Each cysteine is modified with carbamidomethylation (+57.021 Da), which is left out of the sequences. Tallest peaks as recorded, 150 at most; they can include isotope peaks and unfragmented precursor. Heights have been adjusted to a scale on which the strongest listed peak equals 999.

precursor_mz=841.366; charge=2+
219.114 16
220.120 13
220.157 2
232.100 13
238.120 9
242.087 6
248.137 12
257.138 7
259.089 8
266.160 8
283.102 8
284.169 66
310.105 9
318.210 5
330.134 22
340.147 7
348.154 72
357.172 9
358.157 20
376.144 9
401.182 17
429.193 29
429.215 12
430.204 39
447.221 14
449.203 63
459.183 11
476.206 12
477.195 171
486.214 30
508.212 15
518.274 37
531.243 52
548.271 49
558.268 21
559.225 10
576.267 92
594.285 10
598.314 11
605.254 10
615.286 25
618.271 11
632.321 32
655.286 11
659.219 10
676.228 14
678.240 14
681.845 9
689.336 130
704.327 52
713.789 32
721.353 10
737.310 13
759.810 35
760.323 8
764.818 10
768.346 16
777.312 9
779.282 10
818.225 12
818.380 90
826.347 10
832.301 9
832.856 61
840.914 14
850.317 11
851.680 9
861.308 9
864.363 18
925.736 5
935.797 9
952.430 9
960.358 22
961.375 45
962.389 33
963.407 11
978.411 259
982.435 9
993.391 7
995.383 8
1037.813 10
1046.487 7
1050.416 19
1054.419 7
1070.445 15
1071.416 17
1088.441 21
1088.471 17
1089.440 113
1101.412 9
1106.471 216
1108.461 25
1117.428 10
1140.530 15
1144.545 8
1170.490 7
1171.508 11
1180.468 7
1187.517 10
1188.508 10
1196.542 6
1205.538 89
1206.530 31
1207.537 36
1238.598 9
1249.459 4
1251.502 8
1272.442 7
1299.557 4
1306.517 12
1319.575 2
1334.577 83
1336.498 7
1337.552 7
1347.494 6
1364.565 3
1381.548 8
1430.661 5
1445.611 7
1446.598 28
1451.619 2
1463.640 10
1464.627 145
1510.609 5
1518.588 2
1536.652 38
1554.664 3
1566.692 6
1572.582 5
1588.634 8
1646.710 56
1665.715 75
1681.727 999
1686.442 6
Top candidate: FAEEVQCEGNSFHK
Match probability: 99%
Chemical formula: C72H104N20O25S | Intensity explained: 68% | Protein: Cysteine and glycine-rich protein 1 (Csrp1, P97315) | Organism: Mus musculus | Precursor neutral mass: 1680.717 Da | Termini: one end was not made by the enzyme
Peak identities: b2 = 219.11; y2-H2O = 266.16; y2 = 284.17; b3 = 348.15; y7-NH3++ = 401.18; a4 = 449.20; b4-H2O = 459.18; b4 = 477.20; int(NSFH) = 486.21; y4 = 518.27; a5 = 548.27; b5 = 576.27; y5-NH3 = 615.29; y5 = 632.32; y6 = 689.34; b6 = 704.33; b13-NH3++ = 759.81; y7 = 818.38; parent-NH3++ = 832.86; b7 = 864.36; y8-NH3 = 961.38; y8 = 978.41; b8 = 993.39; b9 = 1050.42; y9-H2O = 1088.47; y9-NH3 = 1089.44; y9 = 1106.47; y10-H2O = 1187.52; y10-NH3 = 1188.51; y10 = 1205.54; b11 = 1251.50; y11 = 1334.58; b12-NH3 = 1381.55; y12-H2O = 1445.61; y12-NH3 = 1446.60; y12 = 1463.64; b13-NH3 = 1518.59; parent = 1681.73

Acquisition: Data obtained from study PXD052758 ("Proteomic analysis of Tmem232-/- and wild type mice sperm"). Taxon: Mus musculus. Conditions of this sample: material: sperm from caudal epididymis; time: 8 weeks old; multiplexed genotypes: Tmem232 knockout and wild type. Peptides were produced with trypsin as the protease. The experiment used timsTOF Pro as its mass spectrometer. Charge deconvolution was applied to those fragments whose charge was readable.